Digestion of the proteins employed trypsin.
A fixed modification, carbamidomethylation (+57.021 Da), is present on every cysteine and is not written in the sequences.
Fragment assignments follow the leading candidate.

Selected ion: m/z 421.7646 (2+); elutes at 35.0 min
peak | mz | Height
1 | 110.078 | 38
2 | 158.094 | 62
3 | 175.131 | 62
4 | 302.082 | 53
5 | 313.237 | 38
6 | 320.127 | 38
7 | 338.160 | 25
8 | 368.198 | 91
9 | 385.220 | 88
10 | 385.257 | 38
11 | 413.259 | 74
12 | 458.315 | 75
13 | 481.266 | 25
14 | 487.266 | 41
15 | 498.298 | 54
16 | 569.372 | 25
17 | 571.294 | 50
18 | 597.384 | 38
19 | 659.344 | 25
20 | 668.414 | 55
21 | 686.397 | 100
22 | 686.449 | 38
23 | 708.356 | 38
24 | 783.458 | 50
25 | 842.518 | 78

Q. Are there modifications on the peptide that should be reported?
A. No, none to report.

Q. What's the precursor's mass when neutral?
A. First m/z − 1.00728, then × 2: 841.515 Da.

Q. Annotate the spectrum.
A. y4 at 458.315; y6 at 686.397; b3 at 385.220; b4 at 498.298; b5 at 597.384; b6 at 668.414; y1-NH3 at 158.094; b3-NH3 at 368.198; b4-NH3 at 481.266; a5 at 569.372; p-NH3++ at 413.259; p at 842.518

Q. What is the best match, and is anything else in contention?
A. RLDLVAR 0.99

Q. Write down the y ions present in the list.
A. y4 and y6.

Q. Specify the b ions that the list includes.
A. b3, b4, b5 and b6.

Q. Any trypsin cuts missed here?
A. 1, namely after R1.